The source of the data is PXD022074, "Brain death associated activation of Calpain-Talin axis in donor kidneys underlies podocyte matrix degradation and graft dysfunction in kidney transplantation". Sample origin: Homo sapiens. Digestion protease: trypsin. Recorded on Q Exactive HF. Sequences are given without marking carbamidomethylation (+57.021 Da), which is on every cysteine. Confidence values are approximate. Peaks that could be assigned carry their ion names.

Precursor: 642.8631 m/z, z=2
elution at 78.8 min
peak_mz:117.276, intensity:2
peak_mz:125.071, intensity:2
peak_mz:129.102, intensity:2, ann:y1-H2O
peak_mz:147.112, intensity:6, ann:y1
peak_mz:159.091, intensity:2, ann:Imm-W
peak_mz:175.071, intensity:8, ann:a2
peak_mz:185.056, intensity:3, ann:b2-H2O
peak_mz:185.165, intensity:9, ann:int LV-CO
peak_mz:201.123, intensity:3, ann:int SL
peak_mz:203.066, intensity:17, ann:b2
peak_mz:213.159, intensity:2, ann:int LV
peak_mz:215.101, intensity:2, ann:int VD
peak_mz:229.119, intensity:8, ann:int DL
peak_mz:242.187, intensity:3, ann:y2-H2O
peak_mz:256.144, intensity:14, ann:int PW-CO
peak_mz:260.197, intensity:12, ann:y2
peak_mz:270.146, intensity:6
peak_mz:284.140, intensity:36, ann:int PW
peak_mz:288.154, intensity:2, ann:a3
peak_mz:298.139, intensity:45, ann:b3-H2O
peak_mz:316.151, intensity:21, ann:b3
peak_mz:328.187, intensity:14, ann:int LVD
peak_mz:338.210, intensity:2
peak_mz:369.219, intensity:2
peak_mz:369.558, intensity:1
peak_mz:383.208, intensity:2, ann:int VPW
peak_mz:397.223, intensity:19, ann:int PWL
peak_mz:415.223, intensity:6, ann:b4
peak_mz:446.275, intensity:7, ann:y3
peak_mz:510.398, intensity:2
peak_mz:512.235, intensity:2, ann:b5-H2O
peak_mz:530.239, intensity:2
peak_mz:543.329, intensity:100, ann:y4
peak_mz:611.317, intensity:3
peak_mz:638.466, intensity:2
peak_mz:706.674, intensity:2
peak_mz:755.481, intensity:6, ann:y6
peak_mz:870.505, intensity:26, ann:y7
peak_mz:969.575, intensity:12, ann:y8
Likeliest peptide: DSLVDLVPWLK, probability 99%
Modified residues: none
Calculated monoisotopic mass: 1283.7125 Da
Intensity explained: 94%
Bond coverage: 8 of 10
Organism: Homo sapiens
Residues the ladder does not order: D1-S2, L6-V7